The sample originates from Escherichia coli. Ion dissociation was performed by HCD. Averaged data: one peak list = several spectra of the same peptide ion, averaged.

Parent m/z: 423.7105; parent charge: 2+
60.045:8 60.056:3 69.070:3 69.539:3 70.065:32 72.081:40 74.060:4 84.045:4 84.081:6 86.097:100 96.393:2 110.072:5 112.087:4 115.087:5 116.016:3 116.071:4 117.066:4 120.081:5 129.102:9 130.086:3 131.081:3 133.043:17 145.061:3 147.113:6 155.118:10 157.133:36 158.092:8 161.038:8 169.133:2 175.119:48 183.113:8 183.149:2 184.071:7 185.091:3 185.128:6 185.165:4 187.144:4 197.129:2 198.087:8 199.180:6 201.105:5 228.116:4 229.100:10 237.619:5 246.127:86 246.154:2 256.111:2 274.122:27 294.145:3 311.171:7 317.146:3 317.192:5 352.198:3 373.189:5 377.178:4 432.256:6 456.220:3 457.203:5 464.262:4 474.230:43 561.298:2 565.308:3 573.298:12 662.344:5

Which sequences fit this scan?
C[Carbamidomethyl]LVPSDR
ID confidence: 98%

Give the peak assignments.
y1 at 175.12 | y3 at 377.18 | y4 at 474.23 | y4^2 at 237.62 | y5 at 573.30 | b2 at 274.12 | b3 at 373.19 | y1-NH3 at 158.09 | y4-H2O at 456.22 | y4-NH3 at 457.20 | b2-H2O at 256.11 | a1 at 133.04 | a2 at 246.13 | internal VP-CO at 169.13 | internal PS at 185.09 | internal VP at 197.13 | imm. S at 60.05 | imm. P at 70.07 | imm. V at 72.08 | imm. L/I at 86.10 | imm. R-NH3 at 112.09

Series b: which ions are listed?
b2 and b3.

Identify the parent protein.
Formate hydrogenlyase subunit 6 (hycF, P16432), residues 163 to 169.

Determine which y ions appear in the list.
y1, y3, y4 and y5.